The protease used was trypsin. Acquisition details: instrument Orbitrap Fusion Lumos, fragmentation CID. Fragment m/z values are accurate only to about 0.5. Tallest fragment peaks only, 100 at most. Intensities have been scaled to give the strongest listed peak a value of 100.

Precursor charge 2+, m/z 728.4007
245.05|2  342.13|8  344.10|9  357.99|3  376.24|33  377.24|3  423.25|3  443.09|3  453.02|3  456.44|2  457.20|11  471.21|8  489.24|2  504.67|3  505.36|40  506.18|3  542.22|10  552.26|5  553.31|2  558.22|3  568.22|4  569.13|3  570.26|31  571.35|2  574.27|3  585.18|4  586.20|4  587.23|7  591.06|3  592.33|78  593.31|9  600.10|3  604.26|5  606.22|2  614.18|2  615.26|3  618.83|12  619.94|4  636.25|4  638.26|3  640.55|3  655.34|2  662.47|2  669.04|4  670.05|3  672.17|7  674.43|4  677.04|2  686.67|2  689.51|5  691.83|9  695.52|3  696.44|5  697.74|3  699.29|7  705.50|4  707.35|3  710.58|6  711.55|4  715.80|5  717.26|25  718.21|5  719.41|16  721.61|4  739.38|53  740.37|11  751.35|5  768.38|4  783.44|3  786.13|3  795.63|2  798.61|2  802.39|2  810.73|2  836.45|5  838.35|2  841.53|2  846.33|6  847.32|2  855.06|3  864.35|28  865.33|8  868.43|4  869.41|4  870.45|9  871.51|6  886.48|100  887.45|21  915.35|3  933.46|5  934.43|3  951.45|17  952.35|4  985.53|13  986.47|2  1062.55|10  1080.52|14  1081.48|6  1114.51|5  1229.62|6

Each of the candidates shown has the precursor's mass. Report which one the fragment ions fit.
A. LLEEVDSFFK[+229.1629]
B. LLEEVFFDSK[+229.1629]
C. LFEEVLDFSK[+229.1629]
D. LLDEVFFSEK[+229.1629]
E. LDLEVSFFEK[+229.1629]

LLDEVFFSEK[+229.1629] (D).

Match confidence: very high
Peak annotations: {"b_3": 342.13, "y_1": 376.24, "y_1 iso1": 377.24, "b_4": 471.21, "y_2": 505.36, "y_2 iso1": 506.18, "b_5-H2O": 552.26, "b_5-H2O iso1": 553.31, "b_5": 570.26, "b_5 iso1": 571.35, "y_3-H2O": 574.27, "y_3": 592.33, "y_3 iso1": 593.31, "b_6-H2O": 699.29, "b_6": 717.26, "b_6 iso1": 718.21, "prec-H2O^2": 719.41, "y_4": 739.38, "y_4 iso1": 740.37, "a_7": 836.45, "b_7-H2O": 846.33, "b_7-H2O iso1": 847.32, "b_7": 864.35, "b_7 iso1": 865.33, "y_5-H2O": 868.43, "y_5": 886.48, "y_5 iso1": 887.45, "b_8-H2O": 933.46, "b_8-H2O iso1": 934.43, "b_8": 951.45, "b_8 iso1": 952.35, "y_6": 985.53, "y_6 iso1": 986.47, "b_9-H2O": 1062.55, "b_9": 1080.52, "b_9 iso1": 1081.48, "y_7": 1114.51, "y_8": 1229.62}